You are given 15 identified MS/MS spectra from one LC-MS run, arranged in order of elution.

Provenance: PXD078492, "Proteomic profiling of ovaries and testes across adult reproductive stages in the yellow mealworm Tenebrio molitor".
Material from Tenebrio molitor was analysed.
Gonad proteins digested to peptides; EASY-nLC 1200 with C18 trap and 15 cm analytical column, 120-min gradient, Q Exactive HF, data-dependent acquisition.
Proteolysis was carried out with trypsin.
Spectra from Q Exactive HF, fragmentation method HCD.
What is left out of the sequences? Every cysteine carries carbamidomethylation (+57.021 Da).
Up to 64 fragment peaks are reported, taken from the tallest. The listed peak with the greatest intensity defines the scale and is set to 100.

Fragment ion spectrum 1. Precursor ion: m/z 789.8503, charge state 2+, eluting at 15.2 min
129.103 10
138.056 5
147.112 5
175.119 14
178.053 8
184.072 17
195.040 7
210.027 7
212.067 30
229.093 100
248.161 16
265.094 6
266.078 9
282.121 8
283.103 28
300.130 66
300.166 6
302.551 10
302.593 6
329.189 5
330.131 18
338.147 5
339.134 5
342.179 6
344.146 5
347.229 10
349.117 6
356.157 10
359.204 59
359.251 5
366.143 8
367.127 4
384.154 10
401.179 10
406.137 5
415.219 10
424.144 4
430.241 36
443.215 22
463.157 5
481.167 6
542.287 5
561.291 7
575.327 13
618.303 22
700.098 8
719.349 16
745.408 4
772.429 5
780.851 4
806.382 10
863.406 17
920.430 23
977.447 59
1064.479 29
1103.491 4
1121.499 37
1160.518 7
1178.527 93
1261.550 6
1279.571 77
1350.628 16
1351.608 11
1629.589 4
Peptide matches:
  NNATGGSGGGSTGMAPSR, 0.99
Elemental formula: C59H99N23O26S | Precursor mass error: +0.5 ppm | Bonds covered: 14 of 17
Annotated peaks: {"175.119": "y1+", "359.204": "y3+", "430.241": "y4+", "618.303": "y6+", "719.349": "y7+", "806.382": "y8+", "863.406": "y9+", "920.430": "y10+", "977.447": "y11+", "1064.479": "y12+", "1121.499": "y13+", "1178.527": "y14+", "1279.571": "y15+", "229.093": "b2+", "300.130": "b3+", "401.179": "b4+", "342.179": "y3-NH3+", "1103.491": "y13-H2O+", "1160.518": "y14-H2O+", "1261.550": "y15-H2O+", "212.067": "b2-NH3+", "282.121": "b3-H2O+", "283.103": "b3-NH3+", "384.154": "b4-NH3+", "780.851": "p-H2O++"}

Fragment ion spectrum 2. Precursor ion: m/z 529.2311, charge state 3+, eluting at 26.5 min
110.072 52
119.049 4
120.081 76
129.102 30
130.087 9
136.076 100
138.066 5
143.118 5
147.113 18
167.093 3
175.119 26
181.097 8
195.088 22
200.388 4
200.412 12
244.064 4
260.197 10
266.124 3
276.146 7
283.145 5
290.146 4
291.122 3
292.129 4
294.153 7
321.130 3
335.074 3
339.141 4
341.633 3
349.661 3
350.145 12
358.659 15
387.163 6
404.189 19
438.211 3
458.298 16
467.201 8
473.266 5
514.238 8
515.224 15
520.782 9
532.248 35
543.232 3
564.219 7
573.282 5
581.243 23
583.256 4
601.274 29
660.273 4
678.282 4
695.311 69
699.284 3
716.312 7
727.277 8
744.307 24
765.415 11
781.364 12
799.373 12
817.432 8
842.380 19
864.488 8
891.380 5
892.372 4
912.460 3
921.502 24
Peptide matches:
  NSHQNYFYQNDR, 0.99
Elemental formula: C68H92N22O23 | Precursor mass error: +0.6 ppm | Bonds covered: 9 of 11
Annotated peaks: {"175.119": "y1+", "290.146": "y2+", "404.189": "y3+", "532.248": "y4+", "695.311": "y5+", "842.380": "y6+", "339.141": "b3+", "467.201": "b4+", "581.243": "b5+", "291.122": "b5++", "744.307": "b6+", "891.380": "b7+", "387.163": "y3-NH3+", "514.238": "y4-H2O+", "515.224": "y4-NH3+", "678.282": "y5-NH3+", "321.130": "b3-H2O+", "564.219": "b5-NH3+", "727.277": "b6-NH3+", "716.312": "a6+", "266.124": "internal HQ", "292.129": "internal YQ", "543.232": "internal HQNY", "110.072": "immonium H", "120.081": "immonium F", "136.076": "immonium Y"}
Probably mixed in: HGVSGYPTLK, charge 2, m/z 529.79; its peaks: y1+ 147.113, b2+ 195.088, y2+ 260.197, b5+ 438.211, y4+ 458.298, b6+ 601.274, y7+ 765.415, b8+ 799.373, y8+ 864.488, b9+ 912.460, y9+ 921.502

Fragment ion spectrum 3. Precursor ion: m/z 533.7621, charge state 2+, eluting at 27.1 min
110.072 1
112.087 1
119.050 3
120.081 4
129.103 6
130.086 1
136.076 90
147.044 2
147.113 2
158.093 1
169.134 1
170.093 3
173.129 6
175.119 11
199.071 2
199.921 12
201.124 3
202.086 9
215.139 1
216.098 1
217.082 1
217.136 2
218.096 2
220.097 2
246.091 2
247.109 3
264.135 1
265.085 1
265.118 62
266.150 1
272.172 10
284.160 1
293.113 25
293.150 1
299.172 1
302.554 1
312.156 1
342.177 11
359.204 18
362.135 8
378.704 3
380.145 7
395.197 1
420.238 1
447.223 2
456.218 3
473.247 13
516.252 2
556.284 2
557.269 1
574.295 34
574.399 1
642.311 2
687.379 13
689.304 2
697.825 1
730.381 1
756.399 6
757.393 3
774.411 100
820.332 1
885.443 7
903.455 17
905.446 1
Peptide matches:
  YESLTNPSR, 0.99
Elemental formula: C45H71N13O17 | Precursor mass error: +0.5 ppm | Bonds covered: 7 of 8
Annotated peaks: {"175.119": "y1+", "359.204": "y3+", "473.247": "y4+", "574.295": "y5+", "687.379": "y6+", "774.411": "y7+", "903.455": "y8+", "293.113": "b2+", "380.145": "b3+", "158.093": "y1-NH3+", "342.177": "y3-NH3+", "456.218": "y4-NH3+", "556.284": "y5-H2O+", "557.269": "y5-NH3+", "756.399": "y7-H2O+", "378.704": "y7-H2O++", "885.443": "y8-H2O+", "362.135": "b3-H2O+", "265.118": "a2+", "173.129": "internal SL-CO", "199.071": "internal ES-H2O", "201.124": "internal SL", "215.139": "internal LT", "216.098": "internal TN", "217.082": "internal ES", "112.087": "immonium R-NH3", "136.076": "immonium Y"}

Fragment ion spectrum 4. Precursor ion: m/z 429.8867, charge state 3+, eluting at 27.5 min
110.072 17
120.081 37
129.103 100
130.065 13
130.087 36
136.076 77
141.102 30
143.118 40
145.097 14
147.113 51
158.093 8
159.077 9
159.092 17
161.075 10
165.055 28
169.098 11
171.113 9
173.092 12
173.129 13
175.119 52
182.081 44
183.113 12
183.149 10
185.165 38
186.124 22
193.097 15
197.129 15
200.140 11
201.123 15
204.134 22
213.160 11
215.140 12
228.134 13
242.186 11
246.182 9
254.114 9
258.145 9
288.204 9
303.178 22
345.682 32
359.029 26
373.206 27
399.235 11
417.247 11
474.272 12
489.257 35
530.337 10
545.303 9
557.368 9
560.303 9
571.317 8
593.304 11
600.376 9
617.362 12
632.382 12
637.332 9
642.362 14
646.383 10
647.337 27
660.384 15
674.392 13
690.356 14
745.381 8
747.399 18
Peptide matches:
  KEELNNAWQR, 0.90
Elemental formula: C55H86N18O18 | Precursor mass error: +1.2 ppm | Bonds covered: 4 of 9
Annotated peaks: {"175.119": "y1+", "303.178": "y2+", "489.257": "y3+", "258.145": "b2+", "158.093": "y1-NH3+", "159.092": "immonium W"}

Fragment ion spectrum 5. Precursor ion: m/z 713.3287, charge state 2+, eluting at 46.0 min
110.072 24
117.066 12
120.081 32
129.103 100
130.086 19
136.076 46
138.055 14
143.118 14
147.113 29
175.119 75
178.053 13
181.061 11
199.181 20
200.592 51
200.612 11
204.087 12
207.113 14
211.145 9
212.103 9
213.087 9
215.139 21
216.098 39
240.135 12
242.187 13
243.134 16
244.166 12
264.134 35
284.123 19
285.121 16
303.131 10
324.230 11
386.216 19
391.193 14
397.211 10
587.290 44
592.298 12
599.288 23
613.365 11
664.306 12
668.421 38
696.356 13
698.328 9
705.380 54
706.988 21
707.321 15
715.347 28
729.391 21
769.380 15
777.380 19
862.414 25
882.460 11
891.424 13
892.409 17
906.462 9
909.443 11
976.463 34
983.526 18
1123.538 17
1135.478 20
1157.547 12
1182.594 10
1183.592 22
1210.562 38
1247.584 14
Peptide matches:
  SQSFNFQGGSPNR, 0.99
Elemental formula: C60H88N20O21 | Precursor mass error: -0.3 ppm | Bonds covered: 8 of 12
Annotated peaks: {"175.119": "y1+", "386.216": "y3+", "587.290": "y6+", "715.347": "y7+", "862.414": "y8+", "976.463": "y9+", "1123.538": "y10+", "1210.562": "y11+", "216.098": "b2+", "303.131": "b3+", "698.328": "y7-NH3+", "285.121": "b3-H2O+", "120.081": "immonium F"}

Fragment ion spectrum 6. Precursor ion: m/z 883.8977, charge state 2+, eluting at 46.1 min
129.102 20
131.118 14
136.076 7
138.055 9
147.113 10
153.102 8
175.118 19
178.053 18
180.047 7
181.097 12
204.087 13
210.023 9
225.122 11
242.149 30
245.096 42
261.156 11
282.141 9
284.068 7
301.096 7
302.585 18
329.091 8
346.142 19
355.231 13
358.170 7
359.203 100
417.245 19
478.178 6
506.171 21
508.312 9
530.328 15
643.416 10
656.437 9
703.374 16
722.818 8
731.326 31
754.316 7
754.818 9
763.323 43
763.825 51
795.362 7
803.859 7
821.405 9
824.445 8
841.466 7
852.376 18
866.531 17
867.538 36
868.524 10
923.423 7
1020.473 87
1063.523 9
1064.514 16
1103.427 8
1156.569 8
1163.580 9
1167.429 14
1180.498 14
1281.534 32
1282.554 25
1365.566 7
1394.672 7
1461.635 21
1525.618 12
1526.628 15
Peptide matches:
  IQPM[Oxidation]TCPAGTYGDPSR, 0.95
Elemental formula: C73H115N21O26S2 | Precursor mass error: +2.5 ppm | Bonds covered: 8 of 15
Annotated peaks: {"175.118": "y1+", "359.203": "y3+", "795.362": "y7+", "852.376": "y8+", "923.423": "y9+", "1020.473": "y10+", "1180.498": "y11+", "763.323": "y14++", "242.149": "b2+", "1461.635": "y14-CH4SO+", "731.326": "y14-CH4SO++", "754.316": "y14-H2O++", "225.122": "b2-NH3+", "346.142": "internal PM[Oxidation]T", "506.171": "internal PM[Oxidation]TC", "136.076": "immonium Y", "754.818": "y14-H2O++ 13C", "763.825": "y14++ 13C"}

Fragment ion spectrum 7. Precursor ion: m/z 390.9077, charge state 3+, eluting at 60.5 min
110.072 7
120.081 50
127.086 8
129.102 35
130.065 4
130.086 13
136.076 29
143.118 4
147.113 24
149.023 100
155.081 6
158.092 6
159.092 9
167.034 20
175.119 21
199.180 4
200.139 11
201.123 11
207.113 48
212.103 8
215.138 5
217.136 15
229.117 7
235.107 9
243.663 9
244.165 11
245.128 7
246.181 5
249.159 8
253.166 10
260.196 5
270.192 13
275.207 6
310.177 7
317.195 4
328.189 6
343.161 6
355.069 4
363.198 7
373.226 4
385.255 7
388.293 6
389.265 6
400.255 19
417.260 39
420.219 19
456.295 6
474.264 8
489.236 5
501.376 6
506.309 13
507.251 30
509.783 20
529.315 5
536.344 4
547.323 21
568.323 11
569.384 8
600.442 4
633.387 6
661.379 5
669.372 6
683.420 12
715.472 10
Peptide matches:
  VENIDVLLKK, 0.90
Elemental formula: C53H95N13O16 | Precursor mass error: -0.6 ppm | Bonds covered: 8 of 9
Annotated peaks: {"147.113": "y1+", "275.207": "y2+", "388.293": "y3+", "501.376": "y4+", "600.442": "y5+", "715.472": "y6+", "229.117": "b2+", "343.161": "b3+", "129.102": "y1-H2O+", "130.086": "y1-NH3+", "201.123": "a2+"}
Probably mixed in: LRFPFSGSTR, charge 3, m/z 389.88; its peaks: y1+ 175.119, b2+ 270.192, y3+ 363.198, b3+ 417.260, y4+ 420.219, y5+ 507.251, b5+ 661.379

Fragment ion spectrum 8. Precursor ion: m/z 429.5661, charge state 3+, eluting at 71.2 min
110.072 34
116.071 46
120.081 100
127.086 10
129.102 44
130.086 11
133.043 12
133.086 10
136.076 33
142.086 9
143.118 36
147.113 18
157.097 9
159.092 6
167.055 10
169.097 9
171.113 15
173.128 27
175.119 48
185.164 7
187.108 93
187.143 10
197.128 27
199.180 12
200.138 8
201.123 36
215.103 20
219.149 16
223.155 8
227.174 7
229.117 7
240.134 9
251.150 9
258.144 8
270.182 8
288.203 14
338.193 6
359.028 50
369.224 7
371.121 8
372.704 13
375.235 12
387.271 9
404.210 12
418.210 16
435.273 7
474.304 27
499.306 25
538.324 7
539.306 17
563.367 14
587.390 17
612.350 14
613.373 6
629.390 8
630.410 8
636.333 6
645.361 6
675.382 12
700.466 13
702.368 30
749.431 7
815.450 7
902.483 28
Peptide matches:
  DVAVSLYNLHR, 0.98
Elemental formula: C57H91N17O17 | Precursor mass error: -1.1 ppm | Bonds covered: 6 of 10
Annotated peaks: {"175.119": "y1+", "539.306": "y4+", "702.368": "y5+", "815.450": "y6+", "902.483": "y7+", "215.103": "b2+", "187.108": "a2+", "258.144": "a3+", "270.182": "internal VAV", "110.072": "immonium H", "136.076": "immonium Y"}

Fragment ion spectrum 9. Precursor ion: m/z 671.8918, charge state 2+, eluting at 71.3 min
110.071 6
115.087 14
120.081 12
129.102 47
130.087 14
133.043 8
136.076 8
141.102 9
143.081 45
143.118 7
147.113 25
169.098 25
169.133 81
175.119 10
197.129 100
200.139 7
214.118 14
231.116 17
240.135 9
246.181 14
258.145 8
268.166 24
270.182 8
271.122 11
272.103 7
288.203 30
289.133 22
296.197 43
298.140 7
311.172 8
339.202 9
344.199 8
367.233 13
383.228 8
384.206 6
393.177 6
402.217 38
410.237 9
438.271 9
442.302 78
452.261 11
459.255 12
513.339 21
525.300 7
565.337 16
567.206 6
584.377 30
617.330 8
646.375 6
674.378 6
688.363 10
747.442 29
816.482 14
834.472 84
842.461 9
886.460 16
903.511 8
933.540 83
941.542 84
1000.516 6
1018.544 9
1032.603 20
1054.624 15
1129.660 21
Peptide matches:
  AAAPVVSYAAPVVK, 0.99
Elemental formula: C63H103N15O17 | Precursor mass error: +2.5 ppm | Bonds covered: 11 of 13
Annotated peaks: {"147.113": "y1+", "246.181": "y2+", "442.302": "y4+", "513.339": "y5+", "584.377": "y6+", "747.442": "y7+", "834.472": "y8+", "933.540": "y9+", "1032.603": "y10+", "1129.660": "y11+", "565.337": "y11++", "143.081": "b2+", "214.118": "b3+", "311.172": "b4+", "410.237": "b5+", "129.102": "y1-H2O+", "130.087": "y1-NH3+", "115.087": "a2+", "240.135": "internal AAP", "268.166": "internal APV", "296.197": "internal PVV", "339.202": "internal AAPV", "367.233": "internal APVV", "383.228": "internal PVVS", "393.177": "internal SYAA", "617.330": "internal PVVSYA", "136.076": "immonium Y"}

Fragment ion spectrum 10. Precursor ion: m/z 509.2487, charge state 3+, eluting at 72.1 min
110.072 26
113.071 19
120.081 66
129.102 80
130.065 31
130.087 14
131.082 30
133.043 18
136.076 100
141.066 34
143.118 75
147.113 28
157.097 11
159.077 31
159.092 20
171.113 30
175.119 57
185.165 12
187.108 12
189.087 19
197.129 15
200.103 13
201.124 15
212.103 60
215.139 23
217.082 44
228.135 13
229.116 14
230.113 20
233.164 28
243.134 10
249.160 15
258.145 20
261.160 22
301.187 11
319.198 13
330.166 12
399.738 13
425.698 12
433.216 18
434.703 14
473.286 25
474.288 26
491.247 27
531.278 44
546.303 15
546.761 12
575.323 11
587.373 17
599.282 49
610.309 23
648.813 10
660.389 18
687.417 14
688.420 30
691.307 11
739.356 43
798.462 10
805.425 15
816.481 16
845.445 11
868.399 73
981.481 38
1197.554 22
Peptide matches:
  GTAVSEIEECFKR, 0.99
Elemental formula: C64H104N18O23S | Precursor mass error: +0.0 ppm | Bonds covered: 8 of 12
Annotated peaks: {"175.119": "y1+", "610.309": "y4+", "739.356": "y5+", "868.399": "y6+", "434.703": "y6++", "981.481": "y7+", "491.247": "y7++", "1197.554": "y9+", "599.282": "y9++", "648.813": "y10++", "159.077": "b2+", "230.113": "b3+", "425.698": "y6-H2O++", "546.761": "y8-H2O++", "141.066": "b2-H2O+", "212.103": "b3-H2O+", "131.082": "a2+", "258.145": "internal AVS", "330.166": "internal SEI", "120.081": "immonium F", "133.043": "immonium C(cam)"}

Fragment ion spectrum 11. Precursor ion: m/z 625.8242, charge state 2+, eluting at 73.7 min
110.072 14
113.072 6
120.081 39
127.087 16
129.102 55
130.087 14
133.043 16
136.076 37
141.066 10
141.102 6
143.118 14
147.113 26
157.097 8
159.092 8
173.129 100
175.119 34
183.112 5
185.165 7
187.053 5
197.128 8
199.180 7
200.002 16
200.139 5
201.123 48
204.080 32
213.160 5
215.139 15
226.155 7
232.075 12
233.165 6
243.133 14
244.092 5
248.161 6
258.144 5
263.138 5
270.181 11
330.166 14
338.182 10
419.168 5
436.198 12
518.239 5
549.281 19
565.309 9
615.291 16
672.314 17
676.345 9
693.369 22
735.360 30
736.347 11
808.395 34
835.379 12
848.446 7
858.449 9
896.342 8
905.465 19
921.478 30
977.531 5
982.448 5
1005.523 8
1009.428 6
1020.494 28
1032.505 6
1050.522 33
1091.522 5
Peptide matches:
  SLELDQNLYR, 0.99
Elemental formula: C54H87N15O19 | Precursor mass error: +2.9 ppm | Bonds covered: 7 of 9
Annotated peaks: {"175.119": "y1+", "338.182": "y2+", "565.309": "y4+", "693.369": "y5+", "808.395": "y6+", "921.478": "y7+", "1050.522": "y8+", "201.123": "b2+", "330.166": "b3+", "676.345": "y5-NH3+", "1032.505": "y8-H2O+", "183.112": "b2-H2O+", "173.129": "a2+", "136.076": "immonium Y"}

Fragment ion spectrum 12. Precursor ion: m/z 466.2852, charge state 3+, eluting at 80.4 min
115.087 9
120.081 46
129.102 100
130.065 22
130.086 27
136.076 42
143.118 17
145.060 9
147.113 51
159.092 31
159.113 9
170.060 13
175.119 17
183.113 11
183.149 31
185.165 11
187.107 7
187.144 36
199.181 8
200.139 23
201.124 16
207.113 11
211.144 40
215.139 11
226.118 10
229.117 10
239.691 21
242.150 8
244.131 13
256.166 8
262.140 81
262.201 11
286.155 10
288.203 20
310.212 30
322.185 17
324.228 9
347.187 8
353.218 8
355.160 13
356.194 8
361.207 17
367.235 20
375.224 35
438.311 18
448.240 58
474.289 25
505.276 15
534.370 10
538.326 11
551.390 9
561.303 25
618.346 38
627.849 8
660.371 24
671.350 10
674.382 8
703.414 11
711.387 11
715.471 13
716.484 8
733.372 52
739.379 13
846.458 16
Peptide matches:
  IKPLVLDGLSVDK, 0.99
Elemental formula: C64H113N15O19 | Precursor mass error: +0.0 ppm | Bonds covered: 7 of 12
Annotated peaks: {"147.113": "y1+", "262.140": "y2+", "361.207": "y3+", "448.240": "y4+", "618.346": "y6+", "733.372": "y7+", "846.458": "y8+", "551.390": "b5+", "129.102": "y1-H2O+", "130.086": "y1-NH3+", "244.131": "y2-H2O+", "534.370": "b5-NH3+", "324.228": "b6-NH3++", "310.212": "internal PLV", "538.326": "internal PLVLD"}

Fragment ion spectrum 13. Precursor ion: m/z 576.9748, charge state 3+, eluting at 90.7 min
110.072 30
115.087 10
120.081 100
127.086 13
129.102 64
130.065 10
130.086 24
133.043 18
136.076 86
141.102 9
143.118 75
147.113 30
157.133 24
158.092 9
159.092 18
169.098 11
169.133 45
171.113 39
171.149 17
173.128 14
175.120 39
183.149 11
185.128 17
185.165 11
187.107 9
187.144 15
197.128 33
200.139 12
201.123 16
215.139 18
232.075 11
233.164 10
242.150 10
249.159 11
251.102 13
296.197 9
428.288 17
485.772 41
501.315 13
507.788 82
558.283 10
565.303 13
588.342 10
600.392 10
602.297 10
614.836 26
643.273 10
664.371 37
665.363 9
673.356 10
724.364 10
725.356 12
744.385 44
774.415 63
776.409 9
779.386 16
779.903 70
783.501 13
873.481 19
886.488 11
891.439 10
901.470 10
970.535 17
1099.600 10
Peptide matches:
  GLACVVDVRDELQVR, 0.99
Elemental formula: C72H125N23O24S | Precursor mass error: +2.1 ppm | Bonds covered: 7 of 14
Annotated peaks: {"175.120": "y1+", "507.788": "y8++", "565.303": "y9++", "614.836": "y10++", "664.371": "y11++", "744.385": "y12++", "779.903": "y13++", "171.113": "b2+", "242.150": "b3+", "158.092": "y1-NH3+", "143.118": "a2+", "133.043": "immonium C(cam)"}

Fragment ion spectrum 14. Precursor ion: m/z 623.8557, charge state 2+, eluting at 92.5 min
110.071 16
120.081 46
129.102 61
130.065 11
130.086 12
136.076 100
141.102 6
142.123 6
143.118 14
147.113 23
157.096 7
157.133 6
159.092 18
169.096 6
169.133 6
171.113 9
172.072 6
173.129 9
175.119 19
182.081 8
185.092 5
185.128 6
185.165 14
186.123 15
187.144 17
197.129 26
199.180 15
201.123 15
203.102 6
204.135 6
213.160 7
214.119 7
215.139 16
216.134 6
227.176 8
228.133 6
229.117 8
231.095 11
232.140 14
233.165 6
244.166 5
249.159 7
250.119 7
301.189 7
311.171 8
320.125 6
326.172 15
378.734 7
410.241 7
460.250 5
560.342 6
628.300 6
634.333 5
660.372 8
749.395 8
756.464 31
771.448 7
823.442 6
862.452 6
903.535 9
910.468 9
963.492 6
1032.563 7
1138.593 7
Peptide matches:
  ITEFPVNVLSK, 0.99
Elemental formula: C58H95N13O17 | Precursor mass error: -0.0 ppm | Bonds covered: 5 of 10
Annotated peaks: {"147.113": "y1+", "560.342": "y5+", "756.464": "y7+", "378.734": "y7++", "903.535": "y8+", "1032.563": "y9+", "215.139": "b2+", "129.102": "y1-H2O+", "130.086": "y1-NH3+", "216.134": "y2-H2O+", "197.129": "b2-H2O+", "326.172": "b3-H2O+", "187.144": "a2+", "311.171": "internal PVN", "410.241": "internal PVNV", "120.081": "immonium F"}

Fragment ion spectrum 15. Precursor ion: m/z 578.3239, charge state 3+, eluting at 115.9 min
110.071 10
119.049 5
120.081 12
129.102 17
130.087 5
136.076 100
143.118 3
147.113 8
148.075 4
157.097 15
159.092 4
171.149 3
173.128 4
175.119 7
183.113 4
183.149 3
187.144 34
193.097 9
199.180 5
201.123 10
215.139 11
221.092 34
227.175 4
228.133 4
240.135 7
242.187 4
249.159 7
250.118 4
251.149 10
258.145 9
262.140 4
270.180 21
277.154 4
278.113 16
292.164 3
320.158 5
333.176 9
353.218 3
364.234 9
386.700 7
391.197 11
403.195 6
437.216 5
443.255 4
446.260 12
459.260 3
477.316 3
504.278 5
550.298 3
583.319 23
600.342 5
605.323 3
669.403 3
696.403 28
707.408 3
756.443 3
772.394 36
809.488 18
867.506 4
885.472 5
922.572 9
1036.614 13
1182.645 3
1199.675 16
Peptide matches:
  YGVTIYNLIIHLADK, 0.99
Elemental formula: C82H129N19O22 | Precursor mass error: -3.5 ppm | Bonds covered: 12 of 14
Annotated peaks: {"147.113": "y1+", "262.140": "y2+", "333.176": "y3+", "446.260": "y4+", "583.319": "y5+", "292.164": "y5++", "696.403": "y6+", "809.488": "y7+", "922.572": "y8+", "1036.614": "y9+", "1199.675": "y10+", "600.342": "y10++", "707.408": "y12++", "221.092": "b2+", "320.158": "b3+", "129.102": "y1-H2O+", "130.087": "y1-NH3+", "1182.645": "y10-NH3+", "403.195": "b4-H2O+", "193.097": "a2+", "157.097": "internal GV", "173.128": "internal VT-CO", "183.113": "internal VT-H2O", "187.144": "internal TI-CO", "199.180": "internal LI-CO", "201.123": "internal VT", "215.139": "internal TI", "227.175": "internal LI", "228.133": "internal NL", "240.135": "internal GVT-H2O", "249.159": "internal IY-CO", "250.118": "internal YN-CO", "251.149": "internal IH", "258.145": "internal GVT", "277.154": "internal IY", "278.113": "internal YN", "364.234": "internal IIH", "391.197": "internal IYN", "437.216": "internal HLAD", "477.316": "internal LIIH", "504.278": "internal IYNL", "110.071": "immonium H", "136.076": "immonium Y"}